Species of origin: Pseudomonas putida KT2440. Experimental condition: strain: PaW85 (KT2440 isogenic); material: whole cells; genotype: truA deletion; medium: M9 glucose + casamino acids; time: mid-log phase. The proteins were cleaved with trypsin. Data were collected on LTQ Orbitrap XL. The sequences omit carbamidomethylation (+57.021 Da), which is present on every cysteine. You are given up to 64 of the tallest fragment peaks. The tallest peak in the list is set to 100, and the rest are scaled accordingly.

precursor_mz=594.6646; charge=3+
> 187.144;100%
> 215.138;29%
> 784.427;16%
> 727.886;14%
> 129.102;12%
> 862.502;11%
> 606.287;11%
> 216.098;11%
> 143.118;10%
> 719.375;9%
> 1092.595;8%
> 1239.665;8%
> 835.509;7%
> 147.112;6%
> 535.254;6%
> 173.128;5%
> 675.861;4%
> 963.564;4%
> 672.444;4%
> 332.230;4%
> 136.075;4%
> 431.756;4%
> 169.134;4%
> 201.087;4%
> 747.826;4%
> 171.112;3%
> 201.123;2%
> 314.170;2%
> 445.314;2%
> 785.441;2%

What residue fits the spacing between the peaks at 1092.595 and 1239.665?
Observed 147.070, residue mass 147.068, matched to phenylalanine (F).

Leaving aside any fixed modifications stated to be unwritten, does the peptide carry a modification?
No, none.

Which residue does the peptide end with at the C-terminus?
Lysine, symbol K.

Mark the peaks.
147.112 [y1 +K]; 332.230 [y3 +GK]; 445.314 [y4 +L]; 672.444 [y6 +VQ]; 835.509 [y7 +Y]; 963.564 [y8 +Q]; 1092.595 [y9 +E]; 1239.665 [y10 +F]; 727.886 [y12^2 +SQ]; 784.427 [y13^2 +L]; 215.138 [b2 +TL]; 129.102 [y1-H2O]; 675.861 [y11-NH3^2]; 719.375 [y12-NH3^2]; 187.144 [a2]; 143.118 [LG-CO internal]; 171.112 [LG internal]; 173.128 [LS-CO internal]; 201.123 [LS internal]; 216.098 [SQ internal]; 136.075 [imm Y]

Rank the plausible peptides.
1. TLLSQFEQYVQLGKK 0.99

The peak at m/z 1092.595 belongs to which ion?
Ion: y9. m/z: 1092.595. Corresponds to the last 9 residues (EQYVQLGKK), charge 1+.